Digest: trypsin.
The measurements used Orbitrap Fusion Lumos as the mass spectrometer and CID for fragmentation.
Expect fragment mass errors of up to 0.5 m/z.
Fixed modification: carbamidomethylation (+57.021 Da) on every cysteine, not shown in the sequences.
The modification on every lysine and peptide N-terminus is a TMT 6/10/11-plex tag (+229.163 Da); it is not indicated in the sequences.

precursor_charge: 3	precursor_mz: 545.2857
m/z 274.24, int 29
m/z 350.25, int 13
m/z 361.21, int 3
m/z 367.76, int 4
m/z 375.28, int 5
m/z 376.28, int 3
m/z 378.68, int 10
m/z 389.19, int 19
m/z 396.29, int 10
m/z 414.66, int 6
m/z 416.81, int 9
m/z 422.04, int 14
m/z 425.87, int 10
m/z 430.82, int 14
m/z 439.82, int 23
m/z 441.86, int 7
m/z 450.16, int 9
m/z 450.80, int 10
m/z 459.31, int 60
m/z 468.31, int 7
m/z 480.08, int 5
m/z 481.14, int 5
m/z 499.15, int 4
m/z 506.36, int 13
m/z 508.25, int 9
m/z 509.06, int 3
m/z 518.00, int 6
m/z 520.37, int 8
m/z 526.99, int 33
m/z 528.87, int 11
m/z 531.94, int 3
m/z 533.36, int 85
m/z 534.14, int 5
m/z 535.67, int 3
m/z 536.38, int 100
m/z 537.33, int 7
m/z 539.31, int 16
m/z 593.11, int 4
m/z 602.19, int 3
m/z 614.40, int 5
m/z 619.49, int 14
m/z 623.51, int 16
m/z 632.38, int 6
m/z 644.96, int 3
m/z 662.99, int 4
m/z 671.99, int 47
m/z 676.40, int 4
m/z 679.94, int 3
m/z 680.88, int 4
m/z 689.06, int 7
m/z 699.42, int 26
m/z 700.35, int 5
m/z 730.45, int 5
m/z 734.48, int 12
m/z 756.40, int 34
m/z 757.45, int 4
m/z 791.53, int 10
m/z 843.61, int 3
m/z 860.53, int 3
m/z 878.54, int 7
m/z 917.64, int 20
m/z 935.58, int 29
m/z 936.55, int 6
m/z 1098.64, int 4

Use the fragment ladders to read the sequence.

Given a precursor m/z of 545.2857 and a charge of 3+, the neutral mass equals 1632.835 Da.

y series read C-terminus first; origin at water plus a proton (19.018):
y2 274.24: +255.22 = a mass that would fit R + V
y3 389.19: +114.95 = D
y4 536.38: +147.19 = F
y5 699.42: +163.04 = Y
y6 756.40: +56.98 = G
What remains between the final y ion and the whole peptide (MH+)? 877.44 = a gap (residues unknown)

Starting from a proton (1.007), the b series reads from the N-terminus:
b2 506.36: +505.35 = a mass that would fit E + F, or E + M(+15.99), or L/I + Y, after taking off the terminal +229.16
b3 619.49: +113.13 = L/I
b4 734.48: +114.99 = D
b5 791.53: +57.05 = G
b6 878.54: +87.01 = S
b7 935.58: +57.04 = G
b8 1098.64: +163.06 = Y

That gives <gap 505.35>LDGSGYFD<gap 255.22>; these steps do not settle the rest. L is written for L/I.

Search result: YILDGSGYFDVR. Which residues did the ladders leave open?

505.35 = [TMT6plex]-YI (calculated 505.310)
255.22 = VR (calculated 255.170)
The whole peptide comes to 1632.835 Da, against 1632.835 measured.

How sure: near certain
Ion assignments: 274.24 -> y2 | 350.25 -> y5²⁺ | 378.68 -> y6²⁺ | 389.19 -> y3 | 396.29 -> b5²⁺ | 430.82 -> b6-H2O²⁺ | 439.82 -> b6²⁺ | 450.80 -> y8²⁺ | 459.31 -> b7-H2O²⁺ | 468.31 -> b7²⁺ | 506.36 -> b2 | 508.25 -> y9²⁺ | 536.38 -> y4 | 537.33 -> y4 iso1 | 539.31 -> prec-H2O³⁺ | 614.40 -> b9-H2O²⁺ | 619.49 -> b3 | 623.51 -> b9²⁺ | 671.99 -> b10-H2O²⁺ | 680.88 -> b10²⁺ | 699.42 -> y5 | 700.35 -> y5 iso1 | 730.45 -> b11²⁺ | 734.48 -> b4 | 756.40 -> y6 | 757.45 -> y6 iso1 | 791.53 -> b5 | 860.53 -> b6-H2O | 878.54 -> b6 | 935.58 -> b7 | 936.55 -> b7 iso1 | 1098.64 -> b8